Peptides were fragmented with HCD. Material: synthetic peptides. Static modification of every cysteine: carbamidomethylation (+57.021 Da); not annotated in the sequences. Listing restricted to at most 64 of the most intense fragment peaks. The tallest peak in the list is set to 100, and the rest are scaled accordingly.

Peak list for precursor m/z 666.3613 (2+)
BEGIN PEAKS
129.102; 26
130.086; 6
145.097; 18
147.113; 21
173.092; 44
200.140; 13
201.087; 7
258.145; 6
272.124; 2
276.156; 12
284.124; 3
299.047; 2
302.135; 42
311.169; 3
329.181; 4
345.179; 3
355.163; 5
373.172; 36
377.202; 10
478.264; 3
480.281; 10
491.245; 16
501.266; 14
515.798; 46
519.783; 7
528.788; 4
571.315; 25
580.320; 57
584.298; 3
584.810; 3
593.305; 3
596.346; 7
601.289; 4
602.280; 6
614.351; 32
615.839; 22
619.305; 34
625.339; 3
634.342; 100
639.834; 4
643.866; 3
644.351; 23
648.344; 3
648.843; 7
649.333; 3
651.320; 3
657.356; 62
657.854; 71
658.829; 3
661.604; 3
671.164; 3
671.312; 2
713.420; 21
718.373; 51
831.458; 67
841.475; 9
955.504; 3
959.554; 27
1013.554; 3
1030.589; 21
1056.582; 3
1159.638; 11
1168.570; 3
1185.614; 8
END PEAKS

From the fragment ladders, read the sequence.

The precursor ion at m/z 666.3613 carries charge 2+, so its neutral mass is 1330.708 Da.

For the y series, read from the C-terminus and start from water plus a proton (19.018):
y1 147.113: +128.095 = K
y2 276.156: +129.043 = E
y3 377.202: +101.046 = T
y4 491.245: +114.043 = N
y5 619.305: +128.060 = Q
y6 718.373: +99.068 = V
y7 831.458: +113.085 = L/I
y8 959.554: +128.096 = K
y9 1030.589: +71.035 = A
y10 1159.638: +129.049 = E
Remainder from the last y ion to MH+: 172.08 = a gap that fits A + T (order open)

From the N-terminus, the b series, with one proton (1.007) as its origin:
b2 173.092: +172.085 = a gap that fits A + T (order open)
b3 302.135: +129.043 = E
b4 373.172: +71.037 = A
b5 501.266: +128.094 = K
b6 614.351: +113.085 = L/I
b7 713.420: +99.069 = V
b8 841.475: +128.055 = Q
b? 1185.614: +344.139 = a gap, not read here
End of the b ladder to MH+ - H2O: 128.09 = K

The steps fix [172.085]EAKLVQNTEK, where a mass stands for residues that they leave open. L = Leu or Ile.

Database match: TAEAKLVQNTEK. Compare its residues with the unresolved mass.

TA weighs 172.085, for the gap of 172.085.
Peptide mass: 1330.709 Da (calculated).

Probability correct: 0.99
Annotated peaks: 129.102 (y1-H2O+) | 130.086 (y1-NH3+) | 145.097 (a2+) | 147.113 (y1+) | 173.092 (b2+) | 200.140 (internal AK) | 201.087 (internal AE) | 258.145 (y2-H2O+) | 272.124 (internal AEA) | 276.156 (y2+) | 284.124 (b3-H2O+) | 302.135 (b3+) | 311.169 (internal EAK-H2O) | 329.181 (internal EAK) | 345.179 (a4+) | 355.163 (b4-H2O+) | 373.172 (b4+) | 377.202 (y3+) | 478.264 (b9++) | 480.281 (y8++) | 491.245 (y4+) | 501.266 (b5+) | 515.798 (y9++) | 519.783 (b10-H2O++) | 528.788 (b10++) | 571.315 (y10-H2O++) | 580.320 (y10++) | 593.305 (b11++) | 596.346 (b6-H2O+) | 601.289 (y5-H2O+) | 602.280 (y5-NH3+) | 614.351 (b6+) | 615.839 (y11++) | 619.305 (y5+) | 657.356 (precursor-H2O++) | 657.854 (precursor-NH3++) | 713.420 (b7+) | 718.373 (y6+) | 831.458 (y7+) | 841.475 (b8+) | 959.554 (y8+) | 1030.589 (y9+) | 1159.638 (y10+) | 1185.614 (b11+)